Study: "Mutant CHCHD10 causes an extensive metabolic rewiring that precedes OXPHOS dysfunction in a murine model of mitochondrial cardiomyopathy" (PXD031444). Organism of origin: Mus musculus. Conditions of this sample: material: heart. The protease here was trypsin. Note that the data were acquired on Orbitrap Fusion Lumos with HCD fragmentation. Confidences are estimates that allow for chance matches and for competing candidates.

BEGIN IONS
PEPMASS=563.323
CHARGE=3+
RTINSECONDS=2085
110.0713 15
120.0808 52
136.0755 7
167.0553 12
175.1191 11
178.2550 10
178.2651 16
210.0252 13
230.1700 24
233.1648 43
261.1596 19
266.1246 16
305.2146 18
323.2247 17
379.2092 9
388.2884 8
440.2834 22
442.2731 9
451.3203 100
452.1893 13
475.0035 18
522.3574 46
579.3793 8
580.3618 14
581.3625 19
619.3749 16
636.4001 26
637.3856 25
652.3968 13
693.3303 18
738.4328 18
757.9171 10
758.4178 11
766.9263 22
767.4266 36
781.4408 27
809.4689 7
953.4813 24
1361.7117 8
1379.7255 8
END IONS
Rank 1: FLLQHQADVNAK[TMTpro] (0.99)
Modifications: a TMTpro tag on K12
Formula: C70[13C]7H123N19[15N]2O21
Intensity explained: 54%
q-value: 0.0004
Taxon: Mus musculus
Order not shown by the fragments: F1-L2, L3-Q6, A7-D8
Annotation:
110.0713	H immonium
120.0808	F immonium
233.1648	a(2)
261.1596	b(2)
266.1246	int QH
305.2146	cleaved tag
379.2092	int LQH
451.3203	y(1)
452.1893	int HQAD
522.3574	y(2)
619.3749	y(3)-NH3
636.4001	y(3)
767.4266	b(6)
953.4813	b(8)